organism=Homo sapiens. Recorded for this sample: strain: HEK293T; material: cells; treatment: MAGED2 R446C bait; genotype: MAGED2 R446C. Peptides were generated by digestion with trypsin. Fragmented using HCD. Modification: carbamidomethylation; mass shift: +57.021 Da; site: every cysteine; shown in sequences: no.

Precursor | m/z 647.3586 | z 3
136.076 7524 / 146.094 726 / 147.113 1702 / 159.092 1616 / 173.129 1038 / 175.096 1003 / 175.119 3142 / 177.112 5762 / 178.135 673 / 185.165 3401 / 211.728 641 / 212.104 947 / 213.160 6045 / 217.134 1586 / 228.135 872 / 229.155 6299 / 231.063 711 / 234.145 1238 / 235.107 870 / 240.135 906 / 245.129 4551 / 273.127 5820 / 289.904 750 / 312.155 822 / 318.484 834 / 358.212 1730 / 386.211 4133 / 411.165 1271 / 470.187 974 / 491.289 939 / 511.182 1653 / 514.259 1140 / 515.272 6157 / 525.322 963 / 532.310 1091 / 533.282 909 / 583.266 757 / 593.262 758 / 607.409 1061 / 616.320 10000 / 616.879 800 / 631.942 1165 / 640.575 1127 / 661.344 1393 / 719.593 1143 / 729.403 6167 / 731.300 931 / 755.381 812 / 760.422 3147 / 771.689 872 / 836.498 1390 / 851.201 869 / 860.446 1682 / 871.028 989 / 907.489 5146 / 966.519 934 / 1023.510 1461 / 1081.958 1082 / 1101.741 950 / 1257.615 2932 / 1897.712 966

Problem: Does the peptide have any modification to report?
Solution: Nope.

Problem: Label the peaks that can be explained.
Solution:
175.119 y1+
515.272 y4+
616.320 y5+
729.403 y6+
860.446 y7+
1023.510 y8+
1257.615 y10+
213.160 b2+
185.165 a2+
358.212 internal-LPF
755.381 internal-PFIAYY
136.076 immonium Y
159.092 immonium W

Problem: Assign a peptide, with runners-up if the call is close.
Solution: VLLPFIAYYMITGPWR (confidence 99%)

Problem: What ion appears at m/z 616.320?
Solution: Assignment for m/z 616.320: y5+, i.e. the last 5 residues (TGPWR), charge 1+.